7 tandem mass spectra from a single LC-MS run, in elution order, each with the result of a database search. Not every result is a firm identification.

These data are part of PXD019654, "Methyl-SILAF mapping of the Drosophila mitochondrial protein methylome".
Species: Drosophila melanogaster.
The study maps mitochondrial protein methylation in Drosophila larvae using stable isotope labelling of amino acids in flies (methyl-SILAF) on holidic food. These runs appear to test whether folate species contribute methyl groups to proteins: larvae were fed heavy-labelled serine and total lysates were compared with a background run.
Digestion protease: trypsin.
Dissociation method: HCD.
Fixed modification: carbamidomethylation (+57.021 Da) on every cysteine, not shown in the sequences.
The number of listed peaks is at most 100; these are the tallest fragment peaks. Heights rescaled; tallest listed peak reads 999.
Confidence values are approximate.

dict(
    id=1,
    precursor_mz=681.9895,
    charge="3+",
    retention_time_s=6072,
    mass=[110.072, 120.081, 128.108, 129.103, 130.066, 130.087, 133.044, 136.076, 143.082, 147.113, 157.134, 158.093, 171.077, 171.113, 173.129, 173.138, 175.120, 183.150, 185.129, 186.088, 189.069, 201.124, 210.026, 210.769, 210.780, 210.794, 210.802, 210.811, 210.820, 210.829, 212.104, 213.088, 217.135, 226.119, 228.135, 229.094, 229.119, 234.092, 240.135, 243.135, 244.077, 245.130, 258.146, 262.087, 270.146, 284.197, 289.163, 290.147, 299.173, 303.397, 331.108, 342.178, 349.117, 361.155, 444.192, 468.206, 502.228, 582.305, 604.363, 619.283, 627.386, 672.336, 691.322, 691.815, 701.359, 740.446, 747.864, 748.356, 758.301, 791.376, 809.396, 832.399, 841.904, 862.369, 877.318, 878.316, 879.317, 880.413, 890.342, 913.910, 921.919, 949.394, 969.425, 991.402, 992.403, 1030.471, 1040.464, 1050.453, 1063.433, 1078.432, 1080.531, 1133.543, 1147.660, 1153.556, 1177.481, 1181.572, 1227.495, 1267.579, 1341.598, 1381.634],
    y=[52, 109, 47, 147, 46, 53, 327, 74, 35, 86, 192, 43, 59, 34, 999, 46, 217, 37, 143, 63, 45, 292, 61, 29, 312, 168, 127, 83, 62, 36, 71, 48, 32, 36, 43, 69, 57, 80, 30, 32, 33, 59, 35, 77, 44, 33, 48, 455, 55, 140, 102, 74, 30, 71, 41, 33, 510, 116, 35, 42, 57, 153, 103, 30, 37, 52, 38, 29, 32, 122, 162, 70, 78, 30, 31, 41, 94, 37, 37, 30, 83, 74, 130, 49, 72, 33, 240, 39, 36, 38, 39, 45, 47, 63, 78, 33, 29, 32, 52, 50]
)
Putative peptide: SICTSINNIACHGIPDDR as its M+1 isotope (high, 99%)
Mods: only the fixed ones; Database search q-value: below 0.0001
Peak labels: 173.129 [a2]; 502.228 [y4]; 290.147 [y2]; 133.044 [Imm-C(cam)]; 201.124 [b2]; 1040.464 [y9]; 175.120 [y1]; 157.134 [IA-CO internal]; 809.396 [y7]; 672.336 [y6]; 185.129 [IA internal]; 969.425 [y8]; 791.376 [y14++]; 691.322 [y12++]; 331.108 [CTS-H2O internal]; 921.919 [y16++]; 234.092 [CT-CO internal]; 841.904 [y15++]; 262.087 [CT internal]; 342.178 [INN internal]; 361.155 [b3]; 229.094 [NN internal]; 1153.556 [y10]; 299.173 [NIA internal]; 110.072 [Imm-H]; 1381.634 [y12]; 213.088 [PD internal]; 228.135 [IN internal]; 158.093 [y1-NH3]; 444.192 [b4-H2O]; 747.864 [y13++]; 171.113 [GI internal]; 244.077 [CT-H2O internal]; 468.206 [CHGI internal]; 1267.579 [y11]; 349.117 [CTS internal]

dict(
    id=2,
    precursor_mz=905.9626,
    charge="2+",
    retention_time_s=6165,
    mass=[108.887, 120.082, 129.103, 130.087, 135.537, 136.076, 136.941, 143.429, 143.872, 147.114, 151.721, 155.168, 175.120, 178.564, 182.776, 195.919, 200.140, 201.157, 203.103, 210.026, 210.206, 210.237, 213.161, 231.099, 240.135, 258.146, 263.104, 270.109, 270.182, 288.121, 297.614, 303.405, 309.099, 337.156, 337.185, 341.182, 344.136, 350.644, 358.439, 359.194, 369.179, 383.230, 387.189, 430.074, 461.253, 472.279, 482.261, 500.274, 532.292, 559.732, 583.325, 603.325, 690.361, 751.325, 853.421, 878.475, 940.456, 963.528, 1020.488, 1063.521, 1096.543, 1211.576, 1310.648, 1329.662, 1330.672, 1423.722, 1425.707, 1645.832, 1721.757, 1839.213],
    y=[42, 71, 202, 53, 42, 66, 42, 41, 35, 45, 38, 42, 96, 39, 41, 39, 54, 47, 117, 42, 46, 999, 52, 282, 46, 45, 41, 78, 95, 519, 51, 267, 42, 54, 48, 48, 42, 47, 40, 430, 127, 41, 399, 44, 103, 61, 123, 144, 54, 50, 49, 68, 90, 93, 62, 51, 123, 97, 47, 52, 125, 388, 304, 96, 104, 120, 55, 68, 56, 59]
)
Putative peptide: TEGVIVN[+0.9840]GVSYSAAWQK as its M+1 isotope (fairly high, 90%)
Mods: deamidation on N7
Peak labels: 288.121 [b3]; 359.194 [a4]; 387.189 [b4]; 1211.576 [y11]; 1310.648 [y12]; 231.099 [b2]; 129.103 [y1-H2O]; 500.274 [b5]; 369.179 [b4-H2O]; 1096.543 [y10]; 940.456 [y8]; 482.261 [b5-H2O]; 1423.722 [y13]; 203.103 [a2]; 461.253 [y3]; 270.182 [GVI internal]; 690.361 [y6]; 270.109 [b3-H2O]; 603.325 [y5]; 136.076 [Imm-Y]; 853.421 [y7]; 472.279 [a5]; 532.292 [y4]; 130.087 [y1-NH3]; 213.161 [VI internal]; 147.114 [y1]; 258.146 [y2-NH3]

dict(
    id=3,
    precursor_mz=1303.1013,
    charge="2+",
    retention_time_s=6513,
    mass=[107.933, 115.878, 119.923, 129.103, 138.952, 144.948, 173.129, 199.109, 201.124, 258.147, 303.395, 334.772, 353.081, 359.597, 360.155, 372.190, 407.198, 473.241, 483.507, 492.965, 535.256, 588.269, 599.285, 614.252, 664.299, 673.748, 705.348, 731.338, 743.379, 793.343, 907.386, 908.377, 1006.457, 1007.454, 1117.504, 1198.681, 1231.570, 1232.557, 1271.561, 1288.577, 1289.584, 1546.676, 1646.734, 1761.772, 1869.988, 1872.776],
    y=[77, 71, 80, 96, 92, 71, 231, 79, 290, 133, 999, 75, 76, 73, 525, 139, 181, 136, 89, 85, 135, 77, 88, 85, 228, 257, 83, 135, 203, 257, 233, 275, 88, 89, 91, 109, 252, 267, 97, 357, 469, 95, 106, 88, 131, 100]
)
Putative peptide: TVGNPFDLN[+0.9840]TEQGPQVNEEQMEK (low, 50%); alternatively TVGNPFDLNTEQGPQVN[+0.9840]EEQMEK (very low, 20%); alternatively TVGNPFDLNTEQGPQ[+0.9840]VNEEQMEK (very low, 15%); alternatively TVGNPFDLNTEQ[+0.9840]GPQVNEEQMEK (very low, 10%)
Peak labels for the leading candidate: 360.155 [PFD internal]; 1289.584 [y11 iso1]; 1288.577 [y11]; 201.124 [b2]; 793.343 [y6]; 1231.570 [y10]; 907.386 [y7]; 173.129 [a2]; 664.299 [y5]; 407.198 [y3]; 372.190 [b4]; 473.241 [PFDL internal]; 731.338 [b7]; 535.256 [y4]; 258.147 [b3]; 1646.734 [y14]; 1271.561 [y11-NH3]; 129.103 [y1-H2O]; 1117.504 [y19++]; 1007.454 [y8 iso1]; 1761.772 [y15]; 599.285 [b6-NH3]; 1006.457 [y8]; 588.269 [PFDLN[+0.9840] internal]

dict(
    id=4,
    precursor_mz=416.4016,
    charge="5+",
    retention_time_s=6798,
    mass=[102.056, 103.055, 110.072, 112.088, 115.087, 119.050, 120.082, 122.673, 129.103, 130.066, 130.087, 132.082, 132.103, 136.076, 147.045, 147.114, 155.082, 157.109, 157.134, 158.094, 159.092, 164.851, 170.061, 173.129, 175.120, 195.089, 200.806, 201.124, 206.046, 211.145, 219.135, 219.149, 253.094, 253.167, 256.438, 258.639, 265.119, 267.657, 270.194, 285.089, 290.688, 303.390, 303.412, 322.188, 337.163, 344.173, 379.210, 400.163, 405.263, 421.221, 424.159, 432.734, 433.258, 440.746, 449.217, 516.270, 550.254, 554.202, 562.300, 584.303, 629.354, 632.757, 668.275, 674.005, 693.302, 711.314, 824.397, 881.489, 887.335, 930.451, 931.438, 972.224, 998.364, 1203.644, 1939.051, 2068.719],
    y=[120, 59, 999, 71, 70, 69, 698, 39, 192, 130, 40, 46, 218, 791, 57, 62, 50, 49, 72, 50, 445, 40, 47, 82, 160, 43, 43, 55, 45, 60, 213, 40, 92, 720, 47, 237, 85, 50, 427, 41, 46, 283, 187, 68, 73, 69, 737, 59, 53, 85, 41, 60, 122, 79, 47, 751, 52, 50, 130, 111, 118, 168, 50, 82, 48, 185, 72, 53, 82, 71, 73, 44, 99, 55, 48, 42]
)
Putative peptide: LRYEFDHWDDAIHGFR as its M+1 isotope (high, 99%)
Mods: none; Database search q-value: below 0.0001
Peak labels: 110.072 [Imm-H]; 136.076 [Imm-Y]; 516.270 [y4]; 379.210 [y3]; 253.167 [b2-NH3]; 120.082 [Imm-F]; 159.092 [Imm-W]; 270.194 [b2]; 258.639 [y4++]; 175.120 [y1]; 562.300 [b4]; 433.258 [b3]; 102.056 [Imm-E]; 629.354 [y5]; 253.094 [DH internal]; 824.397 [b6]; 112.088 [Imm-R-NH3]; 930.451 [y8]; 322.188 [y2]; 400.163 [FDH internal]; 405.263 [a3]; 550.254 [y9-NH3++]; 554.202 [DHWD internal]; 158.094 [y1-NH3]; 157.109 [y1-H2O]; 449.217 [RYE internal]; 195.089 [HG internal]

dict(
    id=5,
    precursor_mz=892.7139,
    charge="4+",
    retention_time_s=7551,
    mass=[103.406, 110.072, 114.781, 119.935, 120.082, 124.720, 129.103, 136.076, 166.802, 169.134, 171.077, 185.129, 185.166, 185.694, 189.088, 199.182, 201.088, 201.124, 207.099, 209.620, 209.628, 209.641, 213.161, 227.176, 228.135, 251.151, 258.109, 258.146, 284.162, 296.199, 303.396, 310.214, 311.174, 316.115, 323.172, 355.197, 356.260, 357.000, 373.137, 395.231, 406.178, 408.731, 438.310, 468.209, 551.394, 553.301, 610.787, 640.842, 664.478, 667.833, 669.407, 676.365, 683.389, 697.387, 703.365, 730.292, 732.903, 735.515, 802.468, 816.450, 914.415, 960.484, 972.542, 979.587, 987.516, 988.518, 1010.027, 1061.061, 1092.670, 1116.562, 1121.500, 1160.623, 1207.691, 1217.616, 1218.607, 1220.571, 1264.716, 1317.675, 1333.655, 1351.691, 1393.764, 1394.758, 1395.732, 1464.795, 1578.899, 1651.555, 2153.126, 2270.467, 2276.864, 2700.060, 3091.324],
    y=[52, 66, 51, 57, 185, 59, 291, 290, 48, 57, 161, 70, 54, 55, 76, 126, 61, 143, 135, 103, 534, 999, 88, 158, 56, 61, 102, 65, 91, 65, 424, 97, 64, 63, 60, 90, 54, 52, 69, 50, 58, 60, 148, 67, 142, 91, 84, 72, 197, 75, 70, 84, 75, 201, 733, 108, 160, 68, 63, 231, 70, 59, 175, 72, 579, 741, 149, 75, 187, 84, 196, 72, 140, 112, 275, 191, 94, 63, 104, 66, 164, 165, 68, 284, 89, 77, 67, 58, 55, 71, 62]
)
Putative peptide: QGYGMTEASPVVLLTPEGNKVYASTGVLPASTEAK as its M+2 isotope (fairly high, 90%)
Mods: none; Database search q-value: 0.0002
Peak labels: 703.365 [y7]; 129.103 [y1-H2O]; 136.076 [Imm-Y]; 1464.795 [y29++]; 816.450 [y8]; 1121.500 [b11]; 1220.571 [b12]; 972.542 [y10]; 1010.027 [y20++]; 201.124 [y2-NH3]; 1333.655 [b13]; 310.214 [VLP internal]; 284.162 [SPV internal]; 355.197 [ASPV internal]; 1160.623 [y12]; 258.146 [TGV internal]; 296.199 [PVV internal]; 408.731 [y8++]; 406.178 [b4]

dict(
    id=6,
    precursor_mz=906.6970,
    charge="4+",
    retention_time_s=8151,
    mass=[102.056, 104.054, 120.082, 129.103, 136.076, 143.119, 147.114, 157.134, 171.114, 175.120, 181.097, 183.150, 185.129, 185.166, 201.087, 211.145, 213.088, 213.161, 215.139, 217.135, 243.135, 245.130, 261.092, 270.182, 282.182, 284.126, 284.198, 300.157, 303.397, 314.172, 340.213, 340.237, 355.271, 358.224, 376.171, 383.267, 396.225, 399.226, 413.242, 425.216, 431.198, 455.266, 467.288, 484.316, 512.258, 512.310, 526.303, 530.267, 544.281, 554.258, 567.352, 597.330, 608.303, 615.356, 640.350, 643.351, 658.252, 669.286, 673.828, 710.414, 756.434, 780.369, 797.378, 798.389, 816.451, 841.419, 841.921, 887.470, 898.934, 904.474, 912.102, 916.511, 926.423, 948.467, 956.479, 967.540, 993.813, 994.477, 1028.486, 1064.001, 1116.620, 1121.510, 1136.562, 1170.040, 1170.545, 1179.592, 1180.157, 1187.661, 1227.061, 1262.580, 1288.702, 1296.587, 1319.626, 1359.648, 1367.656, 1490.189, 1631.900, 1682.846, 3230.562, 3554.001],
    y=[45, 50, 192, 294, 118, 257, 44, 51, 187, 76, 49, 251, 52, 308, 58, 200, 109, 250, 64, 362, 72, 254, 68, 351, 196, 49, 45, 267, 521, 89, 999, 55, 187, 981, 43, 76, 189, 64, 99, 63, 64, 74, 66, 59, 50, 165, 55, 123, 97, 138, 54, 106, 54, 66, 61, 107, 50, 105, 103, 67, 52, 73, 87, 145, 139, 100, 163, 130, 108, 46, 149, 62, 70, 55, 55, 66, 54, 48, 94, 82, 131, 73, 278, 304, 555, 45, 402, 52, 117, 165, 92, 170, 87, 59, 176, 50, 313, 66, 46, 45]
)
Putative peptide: VLGIEMPFPLANPDACVDSGLKCPLEKDESYR as its M+3 isotope (high, 99%)
Mods: only the fixed ones; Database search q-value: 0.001
Peak labels: 1170.545 [y20++ iso1]; 270.182 [b3]; 185.166 [a2]; 1170.040 [y20++]; 1136.562 [y9]; 300.157 [GIE internal]; 213.161 [b2]; 282.182 [PLA internal]; 120.082 [Imm-F]; 396.225 [PLAN internal]; 355.271 [a4]; 1367.656 [y24++]; 1296.587 [y10]; 512.310 [b5]; 1262.580 [y22++]; 841.921 [y14++ iso1]; 912.102 [y24+++]; 798.389 [y6 iso1]; 554.258 [y4]; 887.470 [b8]; 136.076 [Imm-Y]; 1227.061 [y21++]; 898.934 [y15++]; 643.351 [b6]; 669.286 [y5]; 841.419 [y14++]; 413.242 [LGIE internal]; 1028.486 [y17++]; 797.378 [y6]; 1064.001 [y18++]; 175.120 [y1]; 383.267 [b4]; 455.266 [PFPL internal]; 780.369 [y20+++]; 1121.510 [y19++]; 926.423 [y7]; 615.356 [a6]; 431.198 [GIEM internal]; 425.216 [y3]; 640.350 [PFPLAN internal]; 484.316 [a5]; 948.467 [y16++]; 526.303 [PFPLA internal]; 608.303 [PLANPD internal]; 658.252 [PDACVD internal]; 104.054 [Imm-M]; 284.126 [PDA internal]; 102.056 [Imm-E]; 284.198 [LGI internal]; 376.171 [MPF internal]

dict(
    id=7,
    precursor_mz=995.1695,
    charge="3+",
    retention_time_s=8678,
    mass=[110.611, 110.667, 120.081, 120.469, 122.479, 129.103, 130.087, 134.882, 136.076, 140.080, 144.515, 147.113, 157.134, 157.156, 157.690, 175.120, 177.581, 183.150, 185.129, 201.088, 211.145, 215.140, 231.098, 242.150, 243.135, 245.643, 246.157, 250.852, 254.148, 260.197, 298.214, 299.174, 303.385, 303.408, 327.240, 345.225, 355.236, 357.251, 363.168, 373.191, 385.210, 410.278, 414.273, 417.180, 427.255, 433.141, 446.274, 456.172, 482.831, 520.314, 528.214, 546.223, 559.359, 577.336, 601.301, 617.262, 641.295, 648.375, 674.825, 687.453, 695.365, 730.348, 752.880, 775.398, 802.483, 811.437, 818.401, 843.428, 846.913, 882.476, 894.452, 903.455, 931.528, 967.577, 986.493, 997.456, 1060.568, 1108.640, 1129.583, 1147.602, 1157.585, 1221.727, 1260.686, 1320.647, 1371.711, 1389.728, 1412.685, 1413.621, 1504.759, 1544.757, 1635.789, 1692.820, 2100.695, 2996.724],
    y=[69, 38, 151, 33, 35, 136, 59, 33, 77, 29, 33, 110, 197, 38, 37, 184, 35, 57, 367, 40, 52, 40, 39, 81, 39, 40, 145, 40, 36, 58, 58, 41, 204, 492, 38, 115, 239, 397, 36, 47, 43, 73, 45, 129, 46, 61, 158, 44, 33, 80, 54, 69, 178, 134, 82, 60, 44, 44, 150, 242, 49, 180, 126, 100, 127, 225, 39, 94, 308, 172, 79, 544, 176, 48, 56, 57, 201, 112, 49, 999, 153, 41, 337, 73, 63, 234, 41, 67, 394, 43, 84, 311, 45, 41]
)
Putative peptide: KEPNDEGNITEADFAELLLAYAGYPLK as its M+2 isotope (fairly high, 90%)
Mods: none; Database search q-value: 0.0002
Peak labels: 357.251 [y3]; 811.437 [y7]; 882.476 [y8]; 120.081 [Imm-F]; 129.103 [y1-H2O]; 577.336 [y5]; 1108.640 [y10]; 147.113 [y1]; 520.314 [y4]; 136.076 [Imm-Y]; 1413.621 [b13]; 130.087 [y1-NH3]; 260.197 [y2]; 997.456 [b9]; 648.375 [y6]; 1221.727 [y11]